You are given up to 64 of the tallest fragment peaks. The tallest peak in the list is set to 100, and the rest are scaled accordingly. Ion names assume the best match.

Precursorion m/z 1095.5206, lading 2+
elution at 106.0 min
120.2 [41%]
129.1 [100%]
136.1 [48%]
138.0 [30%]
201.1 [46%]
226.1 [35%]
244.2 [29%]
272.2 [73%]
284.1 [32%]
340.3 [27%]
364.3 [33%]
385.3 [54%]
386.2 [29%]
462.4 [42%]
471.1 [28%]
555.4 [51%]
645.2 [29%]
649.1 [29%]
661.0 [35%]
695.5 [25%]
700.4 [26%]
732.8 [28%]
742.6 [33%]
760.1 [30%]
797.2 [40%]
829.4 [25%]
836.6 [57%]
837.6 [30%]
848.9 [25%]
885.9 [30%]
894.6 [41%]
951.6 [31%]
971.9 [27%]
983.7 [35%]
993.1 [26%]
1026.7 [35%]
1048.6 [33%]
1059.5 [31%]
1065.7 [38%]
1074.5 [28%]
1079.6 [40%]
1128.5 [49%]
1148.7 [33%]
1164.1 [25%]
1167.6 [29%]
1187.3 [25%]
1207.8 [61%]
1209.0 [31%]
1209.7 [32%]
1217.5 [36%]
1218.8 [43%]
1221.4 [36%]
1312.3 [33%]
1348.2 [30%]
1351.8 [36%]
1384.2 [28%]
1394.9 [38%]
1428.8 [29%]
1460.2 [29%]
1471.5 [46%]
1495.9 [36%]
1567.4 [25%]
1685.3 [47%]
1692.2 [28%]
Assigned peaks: 120.2: immonium F; 272.2: y2 or b3-18; 385.3: y3; 555.4: y5; 695.5: b6; 836.6: y8; 837.6: y8+i; 951.6: y9; 1079.6: y10; 1394.9: y12; 1495.9: y13
First choice: SSDEEFTWEQDPLAGIIPR [secure]
Mods: none
Precursor error: -0.5 ppm
Share of listed intensity explained: 21%
Bond coverage: 7 of 18
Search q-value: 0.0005
Neutral mass: 2189.027 Da
Stretches of unproven order: S1-F6, W8-E9, P12-A14, G15-I16, I17-R19

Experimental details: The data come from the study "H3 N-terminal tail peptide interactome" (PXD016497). The sample material stems from Xenopus laevis. The sample: material: egg extract; extract: biotinylated H3.3 N-terminal tail peptide pull-down, streptavidin beads. Digested with trypsin. Run on Orbitrap Fusion, fragmented with HCD. Expect fragment mass errors of up to 0.5 m/z.